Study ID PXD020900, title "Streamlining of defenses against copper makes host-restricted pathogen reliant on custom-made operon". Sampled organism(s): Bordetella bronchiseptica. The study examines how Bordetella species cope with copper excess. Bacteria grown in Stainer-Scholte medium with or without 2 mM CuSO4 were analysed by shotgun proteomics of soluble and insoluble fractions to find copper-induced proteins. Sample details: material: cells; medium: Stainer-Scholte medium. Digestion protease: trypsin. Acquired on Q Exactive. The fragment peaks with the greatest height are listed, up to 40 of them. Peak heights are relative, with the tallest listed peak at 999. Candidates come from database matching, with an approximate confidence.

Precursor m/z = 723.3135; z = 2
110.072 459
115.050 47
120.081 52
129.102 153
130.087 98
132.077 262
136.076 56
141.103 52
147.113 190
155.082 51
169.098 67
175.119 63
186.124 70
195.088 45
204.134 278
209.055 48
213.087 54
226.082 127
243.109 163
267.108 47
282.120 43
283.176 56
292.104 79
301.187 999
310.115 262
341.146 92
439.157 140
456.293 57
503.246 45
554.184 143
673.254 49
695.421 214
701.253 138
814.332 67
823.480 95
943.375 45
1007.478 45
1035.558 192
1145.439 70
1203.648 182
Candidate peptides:
#1 DGHEDFLESDPGK (confidence 99%)
PTMs: none | Explained intensity: 67% | Protein's organism: Bordetella bronchiseptica | Precursor neutral mass: 1444.612 Da
Assigned peaks:
  110.072 imm(H)
  120.081 imm(F)
  129.102 y1-H2O
  130.087 y1-NH3
  147.113 y1
  155.082 internal-PG
  186.124 y2-H2O
  195.088 internal-GH
  204.134 y2
  213.087 internal-DP
  267.108 internal-HE
  282.120 a3
  283.176 y3-H2O
  292.104 b3-H2O
  301.187 y3
  310.115 b3
  439.157 b4
  503.246 y5
  554.184 b5
  673.254 a6
  701.253 b6
  814.332 b7
  943.375 b8
  1145.439 b10
Further peaks fit a co-eluting peptide: NQPAPDQPAAPLAR (2+), giving y1 175.119, b2 243.109, y4 456.293, y7 695.421, y8 823.480, y10 1035.558, y12 1203.648